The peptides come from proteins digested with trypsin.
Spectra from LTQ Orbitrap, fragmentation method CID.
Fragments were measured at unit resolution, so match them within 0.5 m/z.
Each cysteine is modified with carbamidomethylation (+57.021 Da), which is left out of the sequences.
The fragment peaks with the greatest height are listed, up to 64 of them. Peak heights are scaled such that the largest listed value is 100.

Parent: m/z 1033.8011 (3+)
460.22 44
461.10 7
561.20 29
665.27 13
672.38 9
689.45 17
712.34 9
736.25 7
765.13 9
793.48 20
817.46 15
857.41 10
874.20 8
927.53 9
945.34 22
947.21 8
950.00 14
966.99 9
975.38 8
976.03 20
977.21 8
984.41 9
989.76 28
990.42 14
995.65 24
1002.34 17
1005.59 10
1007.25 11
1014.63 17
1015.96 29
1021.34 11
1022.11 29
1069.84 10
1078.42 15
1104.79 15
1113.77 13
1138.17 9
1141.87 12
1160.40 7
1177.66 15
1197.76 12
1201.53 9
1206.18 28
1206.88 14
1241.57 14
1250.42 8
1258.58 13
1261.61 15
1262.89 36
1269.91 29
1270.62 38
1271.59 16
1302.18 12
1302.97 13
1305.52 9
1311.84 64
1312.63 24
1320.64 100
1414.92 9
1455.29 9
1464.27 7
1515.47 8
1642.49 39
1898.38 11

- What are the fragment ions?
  [(460.22, "y4"), (561.20, "y5"), (689.45, "y6"), (817.46, "y7"), (945.34, "y8"), (1201.53, "y10"), (665.27, "y11^2+"), (793.48, "y13^2+"), (857.41, "y14^2+"), (1113.77, "y18^2+"), (1177.66, "y19^2+"), (1241.57, "y20^2+"), (1305.52, "y21^2+"), (874.20, "b7"), (1002.34, "b8"), (1258.58, "b10"), (1642.49, "b13"), (950.00, "b15^2+"), (1078.42, "b17^2+"), (1141.87, "b18^2+"), (1206.18, "b19^2+"), (1269.91, "b20^2+"), (1320.64, "b21^2+"), (984.41, "b8-H2O"), (1160.40, "b10-H3PO4"), (1311.84, "b21-H2O^2+"), (461.10, "y4 isotope")]

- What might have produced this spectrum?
  S(ph)PPQQQQQQQQQQQQQQQQQTPGMR [99%]

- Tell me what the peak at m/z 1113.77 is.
  m/z 1113.77 is labelled y18^2+, which refers to the last 18 residues (QQQQQQQQQQQQQTPGMR), charge 2+.

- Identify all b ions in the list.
  b7, b8, b10, b13, b15, b17, b18, b19, b20 and b21.

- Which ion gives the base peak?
  The signal at m/z 1320.64 corresponds to b21^2+, namely the first 21 residues (SPPQQQQQQQQQQQQQQQQQT), charge 2+.